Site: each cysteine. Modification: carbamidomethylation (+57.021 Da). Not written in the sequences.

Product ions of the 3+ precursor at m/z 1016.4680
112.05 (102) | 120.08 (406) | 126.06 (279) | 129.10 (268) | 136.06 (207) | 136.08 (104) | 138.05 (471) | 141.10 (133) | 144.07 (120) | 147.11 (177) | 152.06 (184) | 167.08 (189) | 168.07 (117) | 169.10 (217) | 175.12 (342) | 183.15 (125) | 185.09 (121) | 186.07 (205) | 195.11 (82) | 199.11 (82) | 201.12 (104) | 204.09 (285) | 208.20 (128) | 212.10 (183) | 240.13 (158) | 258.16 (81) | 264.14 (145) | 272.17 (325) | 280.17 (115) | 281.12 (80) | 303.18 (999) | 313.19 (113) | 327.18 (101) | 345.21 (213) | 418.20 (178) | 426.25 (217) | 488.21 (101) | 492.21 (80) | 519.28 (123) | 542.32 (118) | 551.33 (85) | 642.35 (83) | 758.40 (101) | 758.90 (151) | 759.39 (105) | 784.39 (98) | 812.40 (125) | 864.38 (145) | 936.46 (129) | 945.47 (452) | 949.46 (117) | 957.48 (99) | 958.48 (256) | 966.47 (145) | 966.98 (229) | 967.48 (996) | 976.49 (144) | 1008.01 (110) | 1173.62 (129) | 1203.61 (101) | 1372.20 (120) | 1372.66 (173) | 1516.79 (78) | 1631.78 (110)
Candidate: not identified
Measured neutral mass: 3046.382 Da

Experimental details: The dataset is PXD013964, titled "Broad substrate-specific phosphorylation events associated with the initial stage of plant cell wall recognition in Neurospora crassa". The sample analysed here came from Neurospora crassa. Cleavage enzyme: trypsin. Tandem mass spectra were obtained on Q Exactive.